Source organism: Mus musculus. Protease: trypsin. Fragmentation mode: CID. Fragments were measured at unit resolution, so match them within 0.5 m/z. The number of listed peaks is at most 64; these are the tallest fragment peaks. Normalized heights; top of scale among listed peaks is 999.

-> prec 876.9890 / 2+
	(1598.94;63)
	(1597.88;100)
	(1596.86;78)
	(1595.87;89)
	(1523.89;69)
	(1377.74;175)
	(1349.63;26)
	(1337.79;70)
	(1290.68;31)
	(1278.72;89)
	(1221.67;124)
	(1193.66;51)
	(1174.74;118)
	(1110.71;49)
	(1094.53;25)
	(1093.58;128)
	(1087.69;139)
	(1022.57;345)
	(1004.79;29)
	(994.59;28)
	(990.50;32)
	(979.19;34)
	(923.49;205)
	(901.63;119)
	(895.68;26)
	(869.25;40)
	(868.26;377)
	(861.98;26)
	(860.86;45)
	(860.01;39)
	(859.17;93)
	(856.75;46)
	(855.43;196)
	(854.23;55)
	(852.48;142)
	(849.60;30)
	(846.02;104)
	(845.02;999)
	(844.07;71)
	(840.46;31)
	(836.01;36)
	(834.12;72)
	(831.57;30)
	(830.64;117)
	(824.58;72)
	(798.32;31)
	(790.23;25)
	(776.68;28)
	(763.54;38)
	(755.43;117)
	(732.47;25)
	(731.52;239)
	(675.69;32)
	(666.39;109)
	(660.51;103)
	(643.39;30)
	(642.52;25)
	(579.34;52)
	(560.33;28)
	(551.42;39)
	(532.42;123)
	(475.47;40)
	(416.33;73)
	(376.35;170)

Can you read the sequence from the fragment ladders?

Precursor m/z 876.9890, charge 2+, neutral mass 1751.963 Da.

With water plus a proton (19.018) as the starting point, the y ladder from the C-terminus reads:
y1 376.35: +357.33 = K(+229.16)
y2 475.47: +99.12 = V
y3 532.42: +56.95 = G
y4 660.51: +128.09 = Q
y5 731.52: +71.01 = A
y6 830.64: +99.12 = V
y7 901.63: +70.99 = A
y8 1087.69: +186.06 = W
y9 1174.74: +87.05 = S
y10 1337.79: +163.05 = Y
What remains between the final y ion and the whole peptide (MH+)? 415.18 = a gap consistent with W, or A + D, or E + G, or S + V, after taking off the terminal +229.16

b series read N-terminus first; origin at a proton (1.007):
b? 416.33: +415.32 = a gap consistent with W, or A + D, or E + G, or S + V, after taking off the terminal +229.16
b? 579.34: +163.01 = Y
b? 666.39: +87.05 = S
b? 852.48: +186.09 = W
b? 923.49: +71.01 = A
b? 1022.57: +99.08 = V
b? 1093.58: +71.01 = A
b? 1221.67: +128.09 = Q
b? 1278.72: +57.05 = G
b? 1377.74: +99.02 = V
Taking water and the last b ion from MH+ leaves 357.22 = K(+229.16)

These steps get as far as <415.32>YSWAVAQGVK(tmt), leaving the gaps open.

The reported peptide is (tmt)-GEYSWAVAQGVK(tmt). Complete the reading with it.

The gap of 415.32 is (tmt)-GE, calculated 415.227.
Whole peptide: calculated 1751.961 Da, measured 1751.963.

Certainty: 0.99
Peak identities: 376.35 (y1); 416.33 (b2); 475.47 (y2); 532.42 (y3); 551.42 (a3); 579.34 (b3); 642.52 (y4-H2O); 643.39 (y4-NH3); 660.51 (y4); 666.39 (b4); 731.52 (y5); 732.47 (y5 isotope); 824.58 (a5); 830.64 (y6); 831.57 (y6 isotope); 852.48 (b5); 868.26 (parent-H2O++); 901.63 (y7); 923.49 (b6); 994.59 (a7); 1022.57 (b7); 1087.69 (y8); 1093.58 (b8); 1094.53 (b8 isotope); 1174.74 (y9); 1193.66 (a9); 1221.67 (b9); 1278.72 (b10); 1337.79 (y10); 1377.74 (b11)